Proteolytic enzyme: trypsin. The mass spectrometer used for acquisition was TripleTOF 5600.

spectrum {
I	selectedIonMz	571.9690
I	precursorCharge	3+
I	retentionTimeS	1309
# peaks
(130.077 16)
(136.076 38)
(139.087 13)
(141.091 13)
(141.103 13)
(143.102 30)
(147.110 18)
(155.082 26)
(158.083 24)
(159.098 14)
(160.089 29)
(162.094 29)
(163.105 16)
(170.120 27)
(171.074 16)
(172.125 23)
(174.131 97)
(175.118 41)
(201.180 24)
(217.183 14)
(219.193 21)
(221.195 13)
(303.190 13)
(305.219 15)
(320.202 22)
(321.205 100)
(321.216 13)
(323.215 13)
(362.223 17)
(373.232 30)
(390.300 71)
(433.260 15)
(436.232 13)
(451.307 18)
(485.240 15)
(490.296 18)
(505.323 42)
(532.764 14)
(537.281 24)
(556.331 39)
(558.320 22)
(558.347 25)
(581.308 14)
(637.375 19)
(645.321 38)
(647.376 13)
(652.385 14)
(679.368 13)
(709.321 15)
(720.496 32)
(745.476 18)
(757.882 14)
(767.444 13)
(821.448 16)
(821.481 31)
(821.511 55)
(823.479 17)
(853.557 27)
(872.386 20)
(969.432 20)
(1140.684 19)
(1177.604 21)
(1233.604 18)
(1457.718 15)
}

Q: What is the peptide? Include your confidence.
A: [+304.2054]-RNLGPYGDTFNR
Conf.: 99%

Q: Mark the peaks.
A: 175.118 -> y1+ | 436.232 -> y3+ | 537.281 -> y4+ | 709.321 -> y6+ | 872.386 -> y7+ | 969.432 -> y8+ | 745.476 -> b4+ | 373.232 -> b4++ | 1177.604 -> b8+ | 558.320 -> b2-NH3+ | 136.076 -> immonium Y